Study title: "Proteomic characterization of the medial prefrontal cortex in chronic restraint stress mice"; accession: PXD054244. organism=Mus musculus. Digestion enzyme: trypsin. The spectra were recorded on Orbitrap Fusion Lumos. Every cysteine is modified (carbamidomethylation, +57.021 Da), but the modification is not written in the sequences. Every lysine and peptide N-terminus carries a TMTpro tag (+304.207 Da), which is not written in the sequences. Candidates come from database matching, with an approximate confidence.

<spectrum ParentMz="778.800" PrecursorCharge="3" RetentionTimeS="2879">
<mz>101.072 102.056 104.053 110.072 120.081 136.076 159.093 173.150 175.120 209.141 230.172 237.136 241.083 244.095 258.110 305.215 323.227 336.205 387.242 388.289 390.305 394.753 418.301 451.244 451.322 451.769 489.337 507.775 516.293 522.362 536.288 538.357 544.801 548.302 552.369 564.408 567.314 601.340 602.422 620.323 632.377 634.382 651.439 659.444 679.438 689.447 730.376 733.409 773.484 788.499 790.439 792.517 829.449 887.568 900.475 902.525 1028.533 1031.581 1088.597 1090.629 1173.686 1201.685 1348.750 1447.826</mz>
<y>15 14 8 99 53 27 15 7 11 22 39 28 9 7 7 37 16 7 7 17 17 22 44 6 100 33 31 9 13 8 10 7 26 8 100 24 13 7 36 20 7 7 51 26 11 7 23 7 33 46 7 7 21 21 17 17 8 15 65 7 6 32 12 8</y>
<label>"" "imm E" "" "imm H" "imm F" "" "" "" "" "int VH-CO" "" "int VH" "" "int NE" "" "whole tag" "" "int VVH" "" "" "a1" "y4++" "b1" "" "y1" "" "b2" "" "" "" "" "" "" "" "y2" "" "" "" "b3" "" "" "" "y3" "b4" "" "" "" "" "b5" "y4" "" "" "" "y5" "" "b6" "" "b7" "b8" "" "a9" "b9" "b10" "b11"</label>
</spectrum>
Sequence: IALGNEEGLFVVHVTK
Conf.: 99%
Modifications: only the fixed ones
Molecular formula: C95[13C]14H178N22[15N]4O29
Share of listed intensity explained: 66%
Backbone bonds with an ion: 15 of 15
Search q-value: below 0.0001
Observed mass: 2333.378 Da
Order not fixed by the main ion series: none
Probably mixed in: FDYVAQQEQELDIK, charge 3, m/z 778.76; its peaks: 564.408: y2, 567.314: b2, 679.438: y3, 730.376: b3, 792.517: y4, 829.449: b4